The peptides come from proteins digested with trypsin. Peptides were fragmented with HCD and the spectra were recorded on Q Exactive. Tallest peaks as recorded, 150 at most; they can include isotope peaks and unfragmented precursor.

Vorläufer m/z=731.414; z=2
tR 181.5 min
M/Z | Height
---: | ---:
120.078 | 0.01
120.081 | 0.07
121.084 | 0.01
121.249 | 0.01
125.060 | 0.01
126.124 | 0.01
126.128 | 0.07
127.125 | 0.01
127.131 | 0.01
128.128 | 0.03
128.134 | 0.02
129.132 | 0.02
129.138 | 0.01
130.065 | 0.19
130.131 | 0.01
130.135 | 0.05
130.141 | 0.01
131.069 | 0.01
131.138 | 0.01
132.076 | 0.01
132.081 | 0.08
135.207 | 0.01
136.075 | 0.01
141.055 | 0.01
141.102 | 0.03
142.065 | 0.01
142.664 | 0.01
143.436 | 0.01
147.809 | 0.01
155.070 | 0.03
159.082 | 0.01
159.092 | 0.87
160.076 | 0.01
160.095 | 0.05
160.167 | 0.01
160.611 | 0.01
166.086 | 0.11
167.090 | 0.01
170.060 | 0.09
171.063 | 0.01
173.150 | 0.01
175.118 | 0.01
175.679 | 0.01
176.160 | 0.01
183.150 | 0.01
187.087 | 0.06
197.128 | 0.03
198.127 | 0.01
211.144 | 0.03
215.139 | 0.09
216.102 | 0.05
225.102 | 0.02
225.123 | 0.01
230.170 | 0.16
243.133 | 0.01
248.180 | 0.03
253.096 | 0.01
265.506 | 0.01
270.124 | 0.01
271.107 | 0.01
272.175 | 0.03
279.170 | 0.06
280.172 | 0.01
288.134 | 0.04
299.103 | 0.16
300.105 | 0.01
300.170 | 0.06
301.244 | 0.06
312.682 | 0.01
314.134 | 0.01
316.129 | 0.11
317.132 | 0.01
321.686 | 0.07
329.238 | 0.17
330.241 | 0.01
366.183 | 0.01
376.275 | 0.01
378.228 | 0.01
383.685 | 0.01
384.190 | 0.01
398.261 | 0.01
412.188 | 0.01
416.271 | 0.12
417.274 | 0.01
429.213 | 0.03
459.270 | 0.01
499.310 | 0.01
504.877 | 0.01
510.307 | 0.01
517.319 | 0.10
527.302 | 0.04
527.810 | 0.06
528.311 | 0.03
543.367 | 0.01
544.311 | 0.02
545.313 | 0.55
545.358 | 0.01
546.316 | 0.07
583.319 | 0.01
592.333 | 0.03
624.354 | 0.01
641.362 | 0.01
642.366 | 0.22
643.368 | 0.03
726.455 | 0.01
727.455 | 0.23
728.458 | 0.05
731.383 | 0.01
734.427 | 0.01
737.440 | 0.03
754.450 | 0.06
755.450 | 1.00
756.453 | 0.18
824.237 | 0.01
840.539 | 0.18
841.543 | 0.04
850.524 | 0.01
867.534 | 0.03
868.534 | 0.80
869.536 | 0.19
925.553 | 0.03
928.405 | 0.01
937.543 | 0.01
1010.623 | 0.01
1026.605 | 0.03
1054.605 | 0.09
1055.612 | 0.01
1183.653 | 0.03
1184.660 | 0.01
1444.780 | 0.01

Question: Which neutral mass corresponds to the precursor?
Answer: M = (m/z − 1.00728) × 2 = 1460.813 Da.

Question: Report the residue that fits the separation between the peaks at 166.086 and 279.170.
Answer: That is a gap of 113.084, so it matches leucine or isoleucine (L/I) (residue mass 113.084).

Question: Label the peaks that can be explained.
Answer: b5 at 755.450, W immonium at 159.092, b6 at 868.534, b3 at 545.313, a5 at 727.455, b4 at 642.366, b6 isotope at 869.536, a6 at 840.539, b5 isotope at 756.453, b1 at 329.238, intact tag at 230.170, b2 at 416.271, y1 at 166.086, WE internal at 316.129, a3 at 517.319, EL-CO internal at 215.139, b7 at 1054.605, F immonium at 120.081, reporter at 126.128, b3 isotope at 546.316, a1 at 301.244, LW internal at 300.170, y2 at 279.170, reporter at 130.135, a5 isotope at 728.458, W immonium isotope at 160.095, WE-CO internal at 288.134, a6 isotope at 841.543, b3-H2O at 527.302, LW-CO internal at 272.175, reporter at 128.128, b8 at 1183.653, PL internal at 211.144, b4 isotope at 643.368, b5-H2O at 737.440, LWE internal at 429.213, reporter at 128.134, reporter at 129.132, reporter at 130.141, reporter at 131.138, PL-CO internal at 183.150, EL internal at 243.133, reporter at 129.138, b6-H2O at 850.524, b2-H2O at 398.261, EL-H2O internal at 225.123, b8 isotope at 1184.660, b7 isotope at 1055.612, b4-H2O at 624.354, b1 isotope at 330.241, PLLW internal at 510.307, b2 isotope at 417.274, SEP internal at 314.134, y2 isotope at 280.172, WE internal isotope at 317.132, reporter at 127.131, reporter at 127.125, F immonium isotope at 121.084, reporter at 126.124, y1 isotope at 167.090, reporter at 130.131

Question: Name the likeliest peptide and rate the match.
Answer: (+229.16)-VSEPLLWELF
Conf.: confident